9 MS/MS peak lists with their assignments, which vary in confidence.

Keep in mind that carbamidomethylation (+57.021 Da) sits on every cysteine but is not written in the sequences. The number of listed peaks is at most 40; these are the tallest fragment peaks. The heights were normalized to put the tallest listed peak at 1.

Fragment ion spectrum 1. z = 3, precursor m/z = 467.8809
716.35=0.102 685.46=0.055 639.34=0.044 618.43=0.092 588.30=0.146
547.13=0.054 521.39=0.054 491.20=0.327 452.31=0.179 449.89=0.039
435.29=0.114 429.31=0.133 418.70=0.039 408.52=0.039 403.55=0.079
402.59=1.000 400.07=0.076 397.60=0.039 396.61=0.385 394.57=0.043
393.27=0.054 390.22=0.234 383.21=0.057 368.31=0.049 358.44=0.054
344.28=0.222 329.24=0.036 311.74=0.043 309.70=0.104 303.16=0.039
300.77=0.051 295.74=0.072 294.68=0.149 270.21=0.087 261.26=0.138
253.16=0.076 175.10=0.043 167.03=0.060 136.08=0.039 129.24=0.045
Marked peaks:
* 175.10 = y1
* 253.16 = b2-NH3
* 270.21 = b2
* 294.68 = y5^2
* 303.16 = y2
* 329.24 = y6-H3PO4^2
* 383.21 = b3
* 390.22 = y3
* 435.29 = precursor-H3PO4^3
* 452.31 = b4-H3PO4
* 491.20 = y4
* 588.30 = y5
* 716.35 = b6-H3PO4
Match: LRLS[+79.9663]PS[+79.9663]PTSQR
How sure: 99%
Error: -0.4 ppm | Observed mass: 1400.621 Da | Order taken from the database: L1-R2, S4-S6

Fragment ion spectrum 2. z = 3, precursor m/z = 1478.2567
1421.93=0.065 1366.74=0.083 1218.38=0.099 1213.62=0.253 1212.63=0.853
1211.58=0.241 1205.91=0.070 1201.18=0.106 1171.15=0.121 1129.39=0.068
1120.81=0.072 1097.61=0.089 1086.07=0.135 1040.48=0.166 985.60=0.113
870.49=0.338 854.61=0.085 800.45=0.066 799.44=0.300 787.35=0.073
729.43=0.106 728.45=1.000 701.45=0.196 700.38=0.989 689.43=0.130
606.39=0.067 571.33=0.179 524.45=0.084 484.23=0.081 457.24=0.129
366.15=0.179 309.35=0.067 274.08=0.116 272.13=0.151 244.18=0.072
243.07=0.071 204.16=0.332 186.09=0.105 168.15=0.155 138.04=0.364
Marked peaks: nothing assigned
Match: none found
Observed mass: 4431.748 Da

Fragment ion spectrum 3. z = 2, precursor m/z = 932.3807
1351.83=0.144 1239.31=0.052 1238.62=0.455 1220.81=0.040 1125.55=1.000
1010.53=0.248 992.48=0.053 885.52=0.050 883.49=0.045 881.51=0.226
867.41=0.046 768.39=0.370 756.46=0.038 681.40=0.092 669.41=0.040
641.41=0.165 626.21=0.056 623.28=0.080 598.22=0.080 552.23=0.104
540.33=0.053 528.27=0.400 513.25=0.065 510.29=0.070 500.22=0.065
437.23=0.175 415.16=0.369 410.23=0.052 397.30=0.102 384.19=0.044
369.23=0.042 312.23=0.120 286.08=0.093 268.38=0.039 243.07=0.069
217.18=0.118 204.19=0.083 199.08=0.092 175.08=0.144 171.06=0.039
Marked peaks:
* 175.08 = y1
* 199.08 = b2-H2O
* 217.18 = b2
* 286.08 = b3-H3PO4
* 384.19 = b3
* 415.16 = b4-H3PO4
* 437.23 = y3
* 513.25 = b4
* 528.27 = b5-H3PO4
* 552.23 = y4
* 598.22 = a5
* 626.21 = b5
* 641.41 = b6-H3PO4
* 681.40 = y5
* 756.46 = b7-H3PO4
* 768.39 = y6
* 881.51 = y7
* 885.52 = b8-H3PO4
* 992.48 = y8-H2O
* 1010.53 = y8
* 1125.55 = y9
* 1238.62 = y10
* 1351.83 = y11
Match: SES[+79.9663]ELIDELSEDFDR
How sure: 70%
Next best: S[+79.9663]ESELIDELSEDFDR, 30%
Observed mass: 1862.747 Da

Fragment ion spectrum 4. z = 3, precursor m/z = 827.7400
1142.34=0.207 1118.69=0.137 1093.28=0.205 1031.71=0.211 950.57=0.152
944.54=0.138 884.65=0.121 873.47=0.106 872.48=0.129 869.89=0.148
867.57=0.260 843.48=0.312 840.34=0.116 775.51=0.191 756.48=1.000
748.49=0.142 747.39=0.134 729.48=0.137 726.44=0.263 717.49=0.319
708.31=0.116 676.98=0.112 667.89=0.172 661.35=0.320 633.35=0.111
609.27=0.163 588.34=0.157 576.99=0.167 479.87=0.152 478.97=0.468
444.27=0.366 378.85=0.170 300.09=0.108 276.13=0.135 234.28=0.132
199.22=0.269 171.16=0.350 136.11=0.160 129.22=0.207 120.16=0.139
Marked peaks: nothing assigned
Match: no peptide assigned
Observed mass: 2480.198 Da

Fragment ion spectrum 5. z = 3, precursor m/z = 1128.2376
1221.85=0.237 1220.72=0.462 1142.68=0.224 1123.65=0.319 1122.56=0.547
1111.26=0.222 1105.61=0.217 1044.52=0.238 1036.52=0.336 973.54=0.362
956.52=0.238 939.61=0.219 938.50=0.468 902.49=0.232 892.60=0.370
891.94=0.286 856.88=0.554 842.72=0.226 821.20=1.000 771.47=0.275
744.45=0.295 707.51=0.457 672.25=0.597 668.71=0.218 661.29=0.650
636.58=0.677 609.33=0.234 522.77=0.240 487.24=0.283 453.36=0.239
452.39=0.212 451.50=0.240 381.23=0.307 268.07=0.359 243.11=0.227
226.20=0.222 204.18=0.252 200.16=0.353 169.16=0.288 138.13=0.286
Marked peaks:
* 226.20 = a2
* 487.24 = b9^2
* 522.77 = b10^2
* 609.33 = b5
* 636.58 = b12^2
* 661.29 = y7
* 672.25 = b13^2
* 707.51 = b14^2
* 744.45 = y8-H3PO4
* 771.47 = b15^2
* 821.20 = b16^2
* 856.88 = b17^2
* 891.94 = b18^2
* 902.49 = b8
* 938.50 = y10-H3PO4
* 956.52 = b9-NH3
* 973.54 = b9
* 1036.52 = y10
* 1044.52 = b10
* 1105.61 = y11-H2O
* 1220.72 = y12
* 1221.85 = y12 iso1
Match: RPPEEPPVAAQVAAQVAAPVALPSPPT[+79.9663]PSDGGTK
How sure: 90%
Next best: RPPEEPPVAAQVAAQVAAPVALPSPPTPS[+79.9663]DGGTK, 5%
Error: -1.8 ppm | Observed mass: 3381.691 Da | Order taken from the database: R1-E5, P6-V8, Q11-V12, P19-L22, P23-S24, P25-T27, P28-K34

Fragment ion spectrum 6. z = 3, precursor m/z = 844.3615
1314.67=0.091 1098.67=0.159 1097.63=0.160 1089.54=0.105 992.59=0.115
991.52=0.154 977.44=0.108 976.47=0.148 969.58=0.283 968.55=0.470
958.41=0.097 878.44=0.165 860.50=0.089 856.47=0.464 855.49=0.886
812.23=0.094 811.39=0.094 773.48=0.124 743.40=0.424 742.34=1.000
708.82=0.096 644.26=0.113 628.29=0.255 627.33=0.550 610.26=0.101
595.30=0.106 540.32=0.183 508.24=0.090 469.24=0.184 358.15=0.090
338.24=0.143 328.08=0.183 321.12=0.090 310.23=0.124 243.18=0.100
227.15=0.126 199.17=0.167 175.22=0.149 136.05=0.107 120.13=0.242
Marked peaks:
* 120.13 = F immonium
* 136.05 = Y immonium
* 175.22 = y1
* 321.12 = y2-NH3
* 338.24 = y2
* 469.24 = y3
* 540.32 = y4
* 595.30 = b5
* 627.33 = y5
* 628.29 = y5 iso1
* 644.26 = b6-H3PO4
* 708.82 = b12-H2O^2
* 742.34 = y6 or b6
* 773.48 = b13-H2O^2
* 855.49 = y7
* 856.47 = y7 iso1
* 878.44 = b8-H3PO4
* 958.41 = b8-H2O
* 968.55 = y8
* 969.58 = y8 iso1
* 976.47 = b8
* 977.44 = b8 iso1
* 991.52 = b9-H3PO4
* 992.59 = b9-H3PO4 iso1
* 1089.54 = b9
* 1097.63 = y9
Match: S[+79.9663]PSQDFSFIEDTEILDSAMYR
How sure: 90%
Next best: SPS[+79.9663]QDFSFIEDTEILDSAMYR, 10%
Error: +0.6 ppm | Observed mass: 2530.063 Da | Order taken from the database: S1-D5, F6-F8, E10-T12, L15-D16

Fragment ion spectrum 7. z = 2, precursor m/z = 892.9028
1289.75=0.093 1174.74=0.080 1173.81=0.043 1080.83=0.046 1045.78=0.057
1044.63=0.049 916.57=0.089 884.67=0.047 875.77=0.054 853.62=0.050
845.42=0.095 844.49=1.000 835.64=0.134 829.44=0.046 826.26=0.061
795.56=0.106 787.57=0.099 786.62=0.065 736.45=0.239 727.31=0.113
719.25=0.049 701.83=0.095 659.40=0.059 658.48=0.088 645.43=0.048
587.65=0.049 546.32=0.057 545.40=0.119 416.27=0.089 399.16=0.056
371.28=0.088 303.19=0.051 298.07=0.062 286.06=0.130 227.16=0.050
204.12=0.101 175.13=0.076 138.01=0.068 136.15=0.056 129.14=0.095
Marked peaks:
* 175.13 = y1
* 286.06 = b3-H3PO4
* 303.19 = y2
* 399.16 = b4-H3PO4
* 416.27 = y3
* 545.40 = y4
* 546.32 = y4 iso1
* 587.65 = y9^2
* 658.48 = y5
* 701.83 = y11^2
* 786.62 = y6
* 1044.63 = y8
* 1173.81 = y9
Match: SES[+79.9663]LDEEEKLELQR
How sure: 55%
Next best: S[+79.9663]ESLDEEEKLELQR, 40%
Observed mass: 1783.791 Da

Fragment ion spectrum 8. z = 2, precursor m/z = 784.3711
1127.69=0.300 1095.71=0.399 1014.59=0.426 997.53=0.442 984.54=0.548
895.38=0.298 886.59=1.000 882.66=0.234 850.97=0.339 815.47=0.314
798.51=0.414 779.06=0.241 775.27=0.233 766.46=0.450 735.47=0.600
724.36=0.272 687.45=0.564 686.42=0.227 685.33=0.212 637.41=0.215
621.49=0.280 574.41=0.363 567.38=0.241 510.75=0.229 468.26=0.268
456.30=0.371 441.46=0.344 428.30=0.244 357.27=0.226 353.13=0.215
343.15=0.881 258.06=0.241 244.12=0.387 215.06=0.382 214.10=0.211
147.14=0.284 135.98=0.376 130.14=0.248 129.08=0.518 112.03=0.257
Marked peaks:
* 129.08 = y1-H2O
* 147.14 = y1
* 215.06 = b2
* 343.15 = b3
* 428.30 = a4
* 456.30 = b4
* 567.38 = b5-NH3
* 574.41 = y5-H3PO4
* 637.41 = b6-H2O
* 687.45 = y6-H3PO4
* 735.47 = precursor-H3PO4^2
* 775.27 = precursor-H2O^2
* 815.47 = y7-H3PO4
* 886.59 = y8-H3PO4
* 895.38 = y7-H2O
* 984.54 = y8
* 1014.59 = y9-H3PO4
* 1127.69 = y10-H3PO4
Match: VDQLQAQLS[+79.9663]TQEK
How sure: 55%
Next best: VDQLQAQLST[+79.9663]QEK, 45%
Observed mass: 1566.728 Da

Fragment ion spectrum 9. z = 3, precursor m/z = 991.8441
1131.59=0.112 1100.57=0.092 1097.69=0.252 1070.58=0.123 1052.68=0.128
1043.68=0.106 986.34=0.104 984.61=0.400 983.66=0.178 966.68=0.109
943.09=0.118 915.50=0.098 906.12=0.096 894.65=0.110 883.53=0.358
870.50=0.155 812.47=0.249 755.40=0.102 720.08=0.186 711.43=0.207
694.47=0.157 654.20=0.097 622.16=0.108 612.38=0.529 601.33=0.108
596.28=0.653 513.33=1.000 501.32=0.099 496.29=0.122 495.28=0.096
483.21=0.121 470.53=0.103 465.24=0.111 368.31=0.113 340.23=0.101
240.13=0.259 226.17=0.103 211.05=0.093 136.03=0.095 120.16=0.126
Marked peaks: nothing assigned
Match: no confident match
Observed mass: 2972.510 Da

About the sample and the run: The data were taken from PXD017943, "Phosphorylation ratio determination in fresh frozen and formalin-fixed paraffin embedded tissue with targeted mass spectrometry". The specimen is from Homo sapiens. Measurements were performed with Orbitrap Fusion Lumos as the instrument. Fragment tolerance: 0.5 m/z.